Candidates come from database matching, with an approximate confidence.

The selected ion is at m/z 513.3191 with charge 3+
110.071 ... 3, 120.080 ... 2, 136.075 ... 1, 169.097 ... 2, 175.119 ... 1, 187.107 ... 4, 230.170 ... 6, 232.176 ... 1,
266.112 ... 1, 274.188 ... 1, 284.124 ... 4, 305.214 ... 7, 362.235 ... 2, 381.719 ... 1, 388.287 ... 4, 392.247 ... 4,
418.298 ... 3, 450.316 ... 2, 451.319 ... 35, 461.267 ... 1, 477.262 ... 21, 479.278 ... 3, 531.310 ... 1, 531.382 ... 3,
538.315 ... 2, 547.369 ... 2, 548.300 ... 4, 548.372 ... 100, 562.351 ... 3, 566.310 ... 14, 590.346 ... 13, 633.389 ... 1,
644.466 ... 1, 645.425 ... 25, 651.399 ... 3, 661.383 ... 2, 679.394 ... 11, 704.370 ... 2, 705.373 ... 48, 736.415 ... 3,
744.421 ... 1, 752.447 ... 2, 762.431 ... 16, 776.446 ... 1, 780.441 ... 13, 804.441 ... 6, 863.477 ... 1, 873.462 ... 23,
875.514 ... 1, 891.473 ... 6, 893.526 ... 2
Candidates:
1) [+304.2071]-SSSLTLPPK[+304.2071] | very strong
Chemical formula: C57[13C]14H122N12[15N]4O20 | Error: -1.1 ppm | Protein: Tripeptidyl-peptidase 2 (Tpp2, Q64514) | Protein's organism: Mus musculus | Order taken from the database: none
Fragment assignments: 548.372: y2; 451.319: y1; 645.425: y3; 762.431: b5-H2O; 566.310: b3; 780.441: b5; 679.394: b4; 305.214: intact tag; 392.247: b1; 548.300: b3-H2O; 651.399: a4; 479.278: b2; 893.526: b6; 661.383: b4-H2O; 538.315: a3; 752.447: a5; 875.514: b6-H2O; 461.267: b2-H2O

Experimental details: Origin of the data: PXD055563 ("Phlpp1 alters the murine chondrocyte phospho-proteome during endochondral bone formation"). organism=Mus musculus. The study asks whether the phosphatases Phlpp1 and Phlpp2 regulate endochondral ossification and how their loss changes chondrocyte signaling. Chondrocytes from wild type, Phlpp1-/-, Phlpp2-/- and Phlpp1/2 double knockout mice were profiled by TMTpro-multiplexed total and phospho-proteomics, alongside transcriptomics. Conditions of this sample: material: chondrocytes; extract: total protein (unenriched); fraction: 01. Proteolysis was carried out with trypsin. Spectra from Orbitrap Fusion Lumos.